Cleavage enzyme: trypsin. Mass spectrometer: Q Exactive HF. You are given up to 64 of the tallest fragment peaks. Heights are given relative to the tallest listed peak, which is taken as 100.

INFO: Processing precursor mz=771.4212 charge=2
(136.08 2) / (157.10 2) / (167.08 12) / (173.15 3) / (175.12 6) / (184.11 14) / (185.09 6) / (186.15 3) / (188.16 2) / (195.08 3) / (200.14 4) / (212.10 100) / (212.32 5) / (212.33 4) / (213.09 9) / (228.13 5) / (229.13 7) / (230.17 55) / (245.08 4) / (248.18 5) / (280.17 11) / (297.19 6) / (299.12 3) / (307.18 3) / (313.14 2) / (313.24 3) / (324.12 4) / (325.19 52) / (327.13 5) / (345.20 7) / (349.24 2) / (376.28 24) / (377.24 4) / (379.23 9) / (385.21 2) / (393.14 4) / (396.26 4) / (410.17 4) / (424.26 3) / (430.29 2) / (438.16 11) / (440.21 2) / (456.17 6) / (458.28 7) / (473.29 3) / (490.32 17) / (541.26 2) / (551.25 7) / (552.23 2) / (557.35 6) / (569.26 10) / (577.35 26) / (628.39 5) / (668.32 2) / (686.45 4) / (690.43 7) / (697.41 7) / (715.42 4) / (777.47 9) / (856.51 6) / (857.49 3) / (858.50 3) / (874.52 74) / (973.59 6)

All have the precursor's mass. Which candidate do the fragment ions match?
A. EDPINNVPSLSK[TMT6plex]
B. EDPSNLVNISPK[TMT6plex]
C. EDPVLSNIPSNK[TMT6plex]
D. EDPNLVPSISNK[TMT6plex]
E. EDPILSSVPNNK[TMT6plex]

EDPNLVPSISNK[TMT6plex], choice D.

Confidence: 0.99
Assignments: 230.17 [cleaved tag] | 245.08 [b2] | 324.12 [b3-H2O] | 325.19 [int PNL] | 327.13 [int DPN] | 376.28 [y1] | 385.21 [int PSIS] | 424.26 [int PNLV] | 438.16 [b4-H2O] | 440.21 [int DPNL] | 456.17 [b4] | 473.29 [y2-NH3] | 490.32 [y2] | 541.26 [a5] | 551.25 [b5-H2O] | 552.23 [b5-NH3] | 569.26 [b5] | 577.35 [y3] | 668.32 [b6] | 690.43 [y4] | 777.47 [y5] | 856.51 [y6-H2O] | 857.49 [y6-NH3] | 858.50 [y6-NH3 iso1] | 874.52 [y6] | 973.59 [y7]